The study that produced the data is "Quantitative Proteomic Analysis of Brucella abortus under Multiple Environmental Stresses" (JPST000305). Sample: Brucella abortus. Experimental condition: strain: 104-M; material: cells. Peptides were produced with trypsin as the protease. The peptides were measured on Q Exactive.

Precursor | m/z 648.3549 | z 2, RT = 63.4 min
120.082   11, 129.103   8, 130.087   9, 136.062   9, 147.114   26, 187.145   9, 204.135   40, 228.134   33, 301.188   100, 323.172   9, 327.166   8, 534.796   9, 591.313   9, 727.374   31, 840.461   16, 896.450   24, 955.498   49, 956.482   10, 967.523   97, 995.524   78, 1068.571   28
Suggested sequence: AGVLDIAAYVPGK + a sodium ion in place of a proton (+21.982 Da) (site open) (fairly confident, 90%)
Protein match: Histidinol-phosphate aminotransferase (hisC, Q57AR7) | Location: 11-23 | Protein's organism: Brucella abortus
Ions assigned: 147.114 = y1, 204.135 = y2, 301.188 = y3, 955.498 = y9, 1068.571 = y10, 534.796 = y10++, 228.134 = b3, 591.313 = b6, 896.450 = b9, 995.524 = b10, 129.103 = y1-H2O, 130.087 = y1-NH3, 967.523 = a10